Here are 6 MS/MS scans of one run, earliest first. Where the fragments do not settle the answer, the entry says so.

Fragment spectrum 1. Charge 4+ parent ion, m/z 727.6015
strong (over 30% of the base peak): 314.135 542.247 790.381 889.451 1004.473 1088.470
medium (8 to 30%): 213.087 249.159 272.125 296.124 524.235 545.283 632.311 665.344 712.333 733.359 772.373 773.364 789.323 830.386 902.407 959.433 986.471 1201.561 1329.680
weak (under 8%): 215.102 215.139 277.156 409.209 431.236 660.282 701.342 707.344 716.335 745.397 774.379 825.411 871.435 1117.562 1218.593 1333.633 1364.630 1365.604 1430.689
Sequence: DALKSGEEEELYLPDTIDVGTSNQQR
Match confidence: almost certain
Modifications: none
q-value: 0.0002
Organism: Arabidopsis thaliana
Stretches of unproven order: D1-E7, Q24-R26
Peak labels:
213.087: int PD
215.102: int DV
215.139: int TI
249.159: int LY-CO
272.125: int DVG
277.156: int LY
296.124: int PDT-H2O
314.135: int PDT
431.236: y3
542.247: int PDTID
545.283: y4
632.311: y5
701.342: b7
707.344: y13-NH3²⁺
716.335: y6-NH3
733.359: y6
772.373: y7-H2O
773.364: y7-NH3
790.381: y7
830.386: b8
871.435: y8-H2O
889.451: y8
959.433: b9
986.471: y9-H2O
1004.473: y9
1088.470: b10
1117.562: y10
1201.561: b11
1218.593: y11
1333.633: y12
1364.630: b12
1430.689: y13

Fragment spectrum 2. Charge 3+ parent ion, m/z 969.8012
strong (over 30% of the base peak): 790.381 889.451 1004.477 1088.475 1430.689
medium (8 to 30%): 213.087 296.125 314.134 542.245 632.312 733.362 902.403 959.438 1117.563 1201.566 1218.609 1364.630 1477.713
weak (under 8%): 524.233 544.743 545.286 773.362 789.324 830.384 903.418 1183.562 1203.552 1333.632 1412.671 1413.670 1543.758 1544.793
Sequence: DALKSGEEEELYLPDTIDVGTSNQQR
Match confidence: almost certain
Modifications: none
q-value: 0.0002
Organism: Arabidopsis thaliana
Stretches of unproven order: D1-E8, N23-R26
Peak labels:
213.087: int PD
296.125: int PDT-H2O
314.134: int PDT
542.245: int PDTID
544.743: b10²⁺
545.286: y4
632.312: y5
733.362: y6
773.362: y7-NH3
790.381: y7
830.384: b8
889.451: y8
959.438: b9
1004.477: y9
1088.475: b10
1117.563: y10
1183.562: b11-H2O
1201.566: b11
1218.609: y11
1333.632: y12
1364.630: b12
1412.671: y13-H2O
1413.670: y13-NH3
1430.689: y13
1477.713: b13
1543.758: y14

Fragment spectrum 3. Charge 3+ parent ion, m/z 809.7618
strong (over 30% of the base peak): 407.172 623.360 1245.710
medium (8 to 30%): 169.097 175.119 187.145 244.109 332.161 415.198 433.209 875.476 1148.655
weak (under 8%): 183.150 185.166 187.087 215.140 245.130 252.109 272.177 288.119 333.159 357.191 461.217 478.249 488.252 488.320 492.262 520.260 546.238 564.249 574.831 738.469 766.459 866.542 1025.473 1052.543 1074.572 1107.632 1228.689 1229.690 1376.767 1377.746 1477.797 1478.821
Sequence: YGWIVPAYTMPPNAQHITVLR
Match confidence: highly likely
Modifications: none
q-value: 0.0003
Stretches of unproven order: Y1-W3, V5-Y8, T9-M10, P12-Q15, H16-I17, T18-L20
Peak labels:
169.097: int PA
175.119: y1
187.145: int IT-CO
215.140: int IT
244.109: int GW
332.161: int PAY
357.191: int GWI
407.172: b3
433.209: int PAYT
488.320: y4
492.262: a4
520.260: b4
564.249: int PAYTM
574.831: y10²⁺
623.360: y11²⁺
738.469: y6
1148.655: y10
1228.689: y11-NH3
1229.690: y11-NH3 iso1
1245.710: y11
1477.797: y13

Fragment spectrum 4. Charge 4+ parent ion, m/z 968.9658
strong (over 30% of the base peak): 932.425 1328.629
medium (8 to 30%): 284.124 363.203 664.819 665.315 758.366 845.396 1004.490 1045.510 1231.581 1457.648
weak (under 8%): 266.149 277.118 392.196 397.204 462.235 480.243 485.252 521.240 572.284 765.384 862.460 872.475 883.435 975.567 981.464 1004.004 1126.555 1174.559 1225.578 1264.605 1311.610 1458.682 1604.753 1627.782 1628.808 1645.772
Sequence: QPIGTSAQTDKDYKEPPPAPFFEPGELSSWSFYR
Match confidence: highly likely
Modifications: none
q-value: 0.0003
Organism: Arabidopsis thaliana
Stretches of unproven order: Q1-F21, F22-E23, F32-R34
Peak labels:
266.149: int PPA
277.118: int FE
284.124: int EPG
363.203: int PPPA
392.196: int PFF
480.243: b5-NH3
485.252: y3
521.240: int PFFE
572.284: y4
664.819: y11²⁺
665.315: y11²⁺ iso1
758.366: y5
765.384: b8-H2O
845.396: y6
932.425: y7
981.464: b10-H2O
1004.004: b19-H2O²⁺
1004.490: b19-NH3²⁺
1045.510: y8
1126.555: b21-NH3²⁺
1174.559: y9
1225.578: b12-NH3
1231.581: y10
1264.605: b23-NH3²⁺
1311.610: y11-NH3
1328.629: y11
1604.753: y13
1645.772: b15-NH3

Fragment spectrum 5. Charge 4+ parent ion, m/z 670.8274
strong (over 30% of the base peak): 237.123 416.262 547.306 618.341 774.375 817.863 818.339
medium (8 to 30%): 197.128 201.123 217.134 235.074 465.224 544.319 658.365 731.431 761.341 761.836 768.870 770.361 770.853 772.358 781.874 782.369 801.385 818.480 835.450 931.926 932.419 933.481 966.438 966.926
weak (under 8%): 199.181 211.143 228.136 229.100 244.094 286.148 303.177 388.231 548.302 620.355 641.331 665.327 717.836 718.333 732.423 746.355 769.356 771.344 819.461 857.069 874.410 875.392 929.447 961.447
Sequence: RPWC[Carbamidomethyl]FQGNSTSLSKERPPSSSGSK
Match confidence: about even
Peak labels:
465.224: y5
717.836: b12²⁺
746.355: y8
761.341: b13²⁺
875.392: b6
932.419: b7

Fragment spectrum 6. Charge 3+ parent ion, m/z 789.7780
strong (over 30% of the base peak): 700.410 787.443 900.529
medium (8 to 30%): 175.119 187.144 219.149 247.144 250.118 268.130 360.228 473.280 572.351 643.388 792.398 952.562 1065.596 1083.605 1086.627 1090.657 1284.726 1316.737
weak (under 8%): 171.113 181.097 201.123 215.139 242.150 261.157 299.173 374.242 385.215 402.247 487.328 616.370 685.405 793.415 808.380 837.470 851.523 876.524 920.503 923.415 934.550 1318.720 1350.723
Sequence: FVLLLQHTMPTSVLSGAVANLR
Match confidence: almost certain
Modifications: none
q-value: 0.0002
Stretches of unproven order: F1-V2, L4-H7, P10-T11, S12-V13, N20-L21
Peak labels:
171.113: int AV
175.119: y1
201.123: int LS
219.149: a2
242.150: int LQ
247.144: b2
299.173: int ANL
360.228: b3
385.215: y3-NH3
402.247: y3
473.280: y4
572.351: y5
643.388: y6
700.410: y7
787.443: y8
851.523: b7
900.529: y9
934.550: b8-H2O
952.562: b8
1065.596: b9-H2O
1083.605: b9
1086.627: y11
1284.726: y13
1350.723: b12-H2O

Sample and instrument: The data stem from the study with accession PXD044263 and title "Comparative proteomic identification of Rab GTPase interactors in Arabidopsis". The sample was sourced from Arabidopsis thaliana. Sample conditions: strain: Col-0; material: roots; treatment: naphthyl acetic acid; dose: 5 µM; time: 3 days after treatment (17 days growth); medium: 0.3x Murashige and Skoog, 1% sucrose, liquid; extract: anti-GFP co-immunoprecipitation of crosslinked microsomes. The digestion used trypsin. Which instrument? Q Exactive.